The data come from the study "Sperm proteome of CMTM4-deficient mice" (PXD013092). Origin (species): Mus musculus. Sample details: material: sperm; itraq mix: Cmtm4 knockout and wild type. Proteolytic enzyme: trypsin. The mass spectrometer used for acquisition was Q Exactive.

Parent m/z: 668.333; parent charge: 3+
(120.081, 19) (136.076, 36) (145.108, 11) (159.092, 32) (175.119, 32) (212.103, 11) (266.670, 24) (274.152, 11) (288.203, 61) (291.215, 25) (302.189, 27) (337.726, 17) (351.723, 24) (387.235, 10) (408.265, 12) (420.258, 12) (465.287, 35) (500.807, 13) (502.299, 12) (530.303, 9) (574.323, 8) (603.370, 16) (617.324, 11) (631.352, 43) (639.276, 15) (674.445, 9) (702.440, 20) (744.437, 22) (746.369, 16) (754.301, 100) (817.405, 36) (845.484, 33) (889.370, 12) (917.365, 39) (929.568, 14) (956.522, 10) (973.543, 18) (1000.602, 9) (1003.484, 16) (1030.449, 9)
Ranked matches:
  [iTRAQ4plex]-YSEDDYLQTITNIQR (prob. 0.99)
PTMs: an iTRAQ 4-plex tag on the N-terminus
Chemical formula: C84[13C]3H135N22[15N]O31
Backbone bonds with an ion: 9 of 14
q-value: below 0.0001
Observed mass: 2001.977 Da
Explained peaks: 136.076 = imm. Y; 145.108 = cleaved tag; 175.119 = y_1; 530.303 = y_4; 631.352 = y_5; 639.276 = b_4; 744.437 = y_6; 754.301 = b_5; 845.484 = y_7; 889.370 = a_6; 917.365 = b_6; 956.522 = y_8-NH3; 973.543 = y_8; 1030.449 = b_7